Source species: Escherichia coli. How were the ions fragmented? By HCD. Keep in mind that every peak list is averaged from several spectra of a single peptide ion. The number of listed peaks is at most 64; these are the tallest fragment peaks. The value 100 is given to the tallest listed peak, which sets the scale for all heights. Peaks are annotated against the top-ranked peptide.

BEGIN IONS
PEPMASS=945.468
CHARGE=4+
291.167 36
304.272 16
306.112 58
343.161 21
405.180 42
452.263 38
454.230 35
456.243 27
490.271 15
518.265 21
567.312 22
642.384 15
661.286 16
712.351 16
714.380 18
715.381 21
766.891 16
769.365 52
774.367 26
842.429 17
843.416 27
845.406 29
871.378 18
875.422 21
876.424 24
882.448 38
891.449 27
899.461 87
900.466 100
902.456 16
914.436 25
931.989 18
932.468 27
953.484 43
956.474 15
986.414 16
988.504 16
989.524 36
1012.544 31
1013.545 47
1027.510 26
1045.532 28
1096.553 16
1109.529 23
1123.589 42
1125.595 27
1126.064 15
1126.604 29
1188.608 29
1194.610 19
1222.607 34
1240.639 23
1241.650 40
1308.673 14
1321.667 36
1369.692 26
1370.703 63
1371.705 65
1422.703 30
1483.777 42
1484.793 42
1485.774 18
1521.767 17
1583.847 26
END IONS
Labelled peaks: {"769.365": "y7", "953.484": "y9", "1123.589": "y11", "882.448": "y8", "452.263": "y4", "1422.703": "y14", "845.406": "b8", "1045.532": "b10", "1027.510": "b10-H2O", "774.367": "b7", "914.436": "b9-H2O", "1194.610": "y12", "931.989": "y18++", "1521.767": "y15", "712.351": "y6", "661.286": "b6", "1126.064": "y21++", "1308.673": "y13"}
Best hit: AAIEEM(ox)LASLPAEWC(cam)N(deam)IDILVNNAGLALGMEPAHK, 99%
Modifications: oxidation on M6, carbamidomethylation on C15 and deamidation on N16
Elemental formula: C165H264N42O53S3
Matched intensity: 26%
Protein match: NADP-dependent 3-hydroxy acid dehydrogenase YdfG (ydfG, P39831)
Residues: 59-93
Protein's organism: Escherichia coli